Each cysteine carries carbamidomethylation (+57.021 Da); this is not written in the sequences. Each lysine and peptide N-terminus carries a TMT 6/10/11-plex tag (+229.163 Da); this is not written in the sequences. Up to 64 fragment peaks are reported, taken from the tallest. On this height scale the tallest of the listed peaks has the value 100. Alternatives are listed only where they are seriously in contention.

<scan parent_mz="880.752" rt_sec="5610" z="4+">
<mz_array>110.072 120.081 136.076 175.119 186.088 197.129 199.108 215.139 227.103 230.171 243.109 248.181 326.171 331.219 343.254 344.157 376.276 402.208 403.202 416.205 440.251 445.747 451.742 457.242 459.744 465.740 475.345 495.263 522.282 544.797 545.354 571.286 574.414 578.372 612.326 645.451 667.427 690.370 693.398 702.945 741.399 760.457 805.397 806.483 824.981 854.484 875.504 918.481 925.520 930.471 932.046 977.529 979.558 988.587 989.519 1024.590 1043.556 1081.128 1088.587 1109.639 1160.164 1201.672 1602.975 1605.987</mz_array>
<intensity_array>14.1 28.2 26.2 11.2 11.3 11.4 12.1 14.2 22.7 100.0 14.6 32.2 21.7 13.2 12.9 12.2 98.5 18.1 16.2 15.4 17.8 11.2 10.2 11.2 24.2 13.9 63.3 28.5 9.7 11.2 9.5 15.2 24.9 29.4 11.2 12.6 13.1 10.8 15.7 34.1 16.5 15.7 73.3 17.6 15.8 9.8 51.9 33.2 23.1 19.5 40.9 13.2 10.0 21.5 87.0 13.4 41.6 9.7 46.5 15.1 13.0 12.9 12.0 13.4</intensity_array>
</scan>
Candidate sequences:
* AM(+15.99)LEDIAVLTGGQLITEDAGLKLDTTK	near certain, 99%
Modified residues: oxidation on M2; Calculated monoisotopic mass: 3518.9726 Da; Matched intensity: 58%; Stretches of unproven order: A1-E4, G12-Q13, G20-K22
Fragment ions: 230.171 is whole tag | 376.276 is y1 | 989.519 is b7 | 805.397 is b5 | 875.504 is y12^2+ | 1088.587 is b8 | 932.046 is y13^2+ | 702.945 is y9^2+ | 918.481 is b6 | 578.372 is y3 | 925.520 is b7-CH4SO | 988.587 is y14^2+ | 806.483 is y5 | 741.399 is b5-CH4SO | 824.981 is y11^2+ | 760.457 is y10^2+ | 693.398 is y4 | 1109.639 is y17^2+ | 243.109 is internal GGQ | 215.139 is internal LT | 1024.590 is b8-CH4SO | 667.427 is y8^2+ | 1160.164 is y18^2+ | 1201.672 is b9 | 344.157 is internal TGGQ | 197.129 is internal LT-H2O | 186.088 is internal GQ | 690.370 is b4 | 854.484 is b6-CH4SO | 1081.128 is y16^2+

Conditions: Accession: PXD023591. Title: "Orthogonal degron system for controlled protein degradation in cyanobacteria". The sample is from Synechococcus elongatus PCC 7942 = FACHB-805. Conditions of this sample: strain: PCC 7942; method: TMT labelling, nanoLC-MS/MS Q Exactive HF-X, HCD DDA; mixed conditions: uninduced, 2 h induced, 4 h induced degron system (3 replicates each). Cleavage enzyme: trypsin.